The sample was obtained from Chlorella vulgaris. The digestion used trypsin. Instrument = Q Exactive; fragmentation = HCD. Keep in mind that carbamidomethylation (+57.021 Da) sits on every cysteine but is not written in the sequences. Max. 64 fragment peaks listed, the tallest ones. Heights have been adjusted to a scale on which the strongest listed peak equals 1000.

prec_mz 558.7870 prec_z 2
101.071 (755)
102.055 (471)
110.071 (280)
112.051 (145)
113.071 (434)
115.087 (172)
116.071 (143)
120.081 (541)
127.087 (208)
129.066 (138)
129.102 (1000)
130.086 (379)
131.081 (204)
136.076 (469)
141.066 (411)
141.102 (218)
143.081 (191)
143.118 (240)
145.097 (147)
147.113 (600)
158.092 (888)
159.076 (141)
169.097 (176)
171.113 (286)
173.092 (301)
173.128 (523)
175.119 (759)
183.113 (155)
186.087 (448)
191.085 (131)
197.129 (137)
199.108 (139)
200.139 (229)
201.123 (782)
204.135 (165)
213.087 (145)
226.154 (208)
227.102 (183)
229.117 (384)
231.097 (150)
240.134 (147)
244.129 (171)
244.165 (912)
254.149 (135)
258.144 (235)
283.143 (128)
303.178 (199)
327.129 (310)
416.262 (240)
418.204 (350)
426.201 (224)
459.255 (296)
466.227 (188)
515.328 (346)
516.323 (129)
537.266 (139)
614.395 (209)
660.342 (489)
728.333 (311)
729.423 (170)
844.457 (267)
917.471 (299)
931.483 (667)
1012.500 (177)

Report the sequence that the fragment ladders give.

Precursor neutral mass is 1115.559 Da (m/z 558.7870, charge state 2+).

Stepping through the y ions from the C-terminus, beginning from water plus a proton (19.018):
y1 175.119: +156.101 = R
y? 303.178: +128.059 = a gap, perhaps Q, or A + G
y? 416.262: +113.084 = L/I
y? 515.328: +99.066 = V
y? 614.395: +99.067 = V
y? 729.423: +115.028 = D
y? 844.457: +115.034 = D
y? 931.483: +87.026 = S
MH+ - last y ion: 185.08 = a gap, perhaps A + N, or G + Q

That gives [185.08 Da]SDDVVL[128.059 Da]R; these steps do not settle the rest. L = Leu or Ile.

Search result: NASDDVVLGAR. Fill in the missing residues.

185.08 Da is NA, whose residues add up to 185.080.
128.059 Da is GA, whose residues add up to 128.059.
Calculated mass 1115.557 Da; observed 1115.559 Da.

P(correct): 99%
Assigned peaks: 175.119 is y1, 303.178 is y3, 416.262 is y4, 515.328 is y5, 614.395 is y6, 729.423 is y7, 844.457 is y8, 931.483 is y9, 186.087 is b2, 158.092 is a2